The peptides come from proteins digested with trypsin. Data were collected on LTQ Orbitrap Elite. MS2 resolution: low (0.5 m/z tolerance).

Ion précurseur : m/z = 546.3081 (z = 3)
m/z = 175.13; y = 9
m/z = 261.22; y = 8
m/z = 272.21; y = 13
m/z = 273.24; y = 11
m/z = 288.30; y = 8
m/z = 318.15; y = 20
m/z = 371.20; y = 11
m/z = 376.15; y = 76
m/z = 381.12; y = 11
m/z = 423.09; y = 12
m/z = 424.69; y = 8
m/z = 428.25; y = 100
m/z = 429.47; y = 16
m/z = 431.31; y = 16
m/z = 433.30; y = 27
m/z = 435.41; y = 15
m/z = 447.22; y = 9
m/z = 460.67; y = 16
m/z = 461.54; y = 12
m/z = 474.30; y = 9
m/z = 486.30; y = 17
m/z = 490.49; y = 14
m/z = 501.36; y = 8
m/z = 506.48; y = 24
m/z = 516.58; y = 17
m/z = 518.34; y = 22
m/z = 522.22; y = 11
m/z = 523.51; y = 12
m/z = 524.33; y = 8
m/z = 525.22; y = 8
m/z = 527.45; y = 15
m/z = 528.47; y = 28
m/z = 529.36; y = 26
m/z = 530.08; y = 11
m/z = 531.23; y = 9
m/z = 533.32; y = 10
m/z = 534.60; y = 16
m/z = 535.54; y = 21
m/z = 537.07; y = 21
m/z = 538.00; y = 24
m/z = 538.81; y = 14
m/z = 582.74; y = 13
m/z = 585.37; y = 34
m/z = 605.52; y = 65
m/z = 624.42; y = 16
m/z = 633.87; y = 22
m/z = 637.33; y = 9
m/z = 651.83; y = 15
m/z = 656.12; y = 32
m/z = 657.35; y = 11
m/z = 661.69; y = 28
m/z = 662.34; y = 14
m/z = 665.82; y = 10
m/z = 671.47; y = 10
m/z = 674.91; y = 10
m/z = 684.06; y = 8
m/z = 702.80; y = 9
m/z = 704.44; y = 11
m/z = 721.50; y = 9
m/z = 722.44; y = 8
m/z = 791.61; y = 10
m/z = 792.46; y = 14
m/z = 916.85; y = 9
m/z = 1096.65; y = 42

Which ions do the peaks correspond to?
428.25 y4 | 605.52 b11^2 | 1096.65 b10 | 633.87 b12^2 | 272.21 y2 | 371.20 y3 | 522.22 b5 | 721.50 b7 | 175.13 y1 | 288.30 b6-18^2

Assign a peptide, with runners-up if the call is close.
#1 VPLVLAQMDELGVPR (confidence 99%)

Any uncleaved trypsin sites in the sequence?
No site was missed.

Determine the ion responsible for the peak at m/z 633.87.
The ion b12^2 accounts for m/z 633.87: the first 12 residues (VPLVLAQMDELG), charge 2+.

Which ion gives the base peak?
m/z 428.25: y4, the last 4 residues (GVPR), charge 1+.

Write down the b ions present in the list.
b5, b7, b10, b11 and b12.